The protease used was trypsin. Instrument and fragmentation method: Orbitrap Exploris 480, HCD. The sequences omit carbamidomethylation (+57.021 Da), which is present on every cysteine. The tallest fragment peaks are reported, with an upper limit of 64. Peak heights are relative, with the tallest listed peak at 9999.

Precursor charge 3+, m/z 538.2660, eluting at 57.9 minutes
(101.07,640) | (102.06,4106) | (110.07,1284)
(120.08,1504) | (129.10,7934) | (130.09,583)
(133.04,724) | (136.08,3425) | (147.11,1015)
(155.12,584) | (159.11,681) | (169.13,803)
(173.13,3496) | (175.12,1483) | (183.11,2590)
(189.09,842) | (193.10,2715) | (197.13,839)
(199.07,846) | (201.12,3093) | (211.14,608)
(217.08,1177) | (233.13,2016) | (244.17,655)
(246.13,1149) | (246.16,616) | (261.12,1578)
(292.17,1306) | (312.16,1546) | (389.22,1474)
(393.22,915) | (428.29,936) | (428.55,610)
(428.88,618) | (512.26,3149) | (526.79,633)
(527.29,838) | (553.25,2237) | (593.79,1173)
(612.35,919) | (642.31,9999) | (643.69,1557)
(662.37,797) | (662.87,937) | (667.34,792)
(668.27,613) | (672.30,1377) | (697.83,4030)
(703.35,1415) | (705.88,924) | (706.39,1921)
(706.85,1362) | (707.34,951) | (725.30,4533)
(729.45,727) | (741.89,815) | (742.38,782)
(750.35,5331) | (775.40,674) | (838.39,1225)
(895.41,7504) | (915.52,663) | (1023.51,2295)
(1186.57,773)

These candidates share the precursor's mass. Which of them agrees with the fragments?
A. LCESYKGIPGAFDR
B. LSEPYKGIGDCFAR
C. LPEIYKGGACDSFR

Selected: B, LSEPYKGIGDCFAR. For the b and y ions, the match counts are 4 for A, 15 for B and 3 for C.

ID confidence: very high
Fragment annotation: y1 (175.12) | y2 (246.16) | y3 (393.22) | y4 (553.25) | y6 (725.30) | y7 (838.39) | y8 (895.41) | y9 (1023.51) | y9^2 (512.26) | y10 (1186.57) | y10^2 (593.79) | y11^2 (642.31) | y11^3 (428.55) | y13^2 (750.35) | b2 (201.12) | b7 (775.40) | y12-H2O^2 (697.83) | b2-H2O (183.11) | b3-H2O (312.16) | a2 (173.13) | internal SE-CO (189.09) | internal SE-H2O (199.07) | internal SE (217.08) | internal PY-CO (233.13) | internal PY (261.12) | internal YK (292.17) | internal PYK (389.22) | E immonium (102.06) | F immonium (120.08) | C(cam) immonium (133.04) | Y immonium (136.08) | y11^3 iso1 (428.88)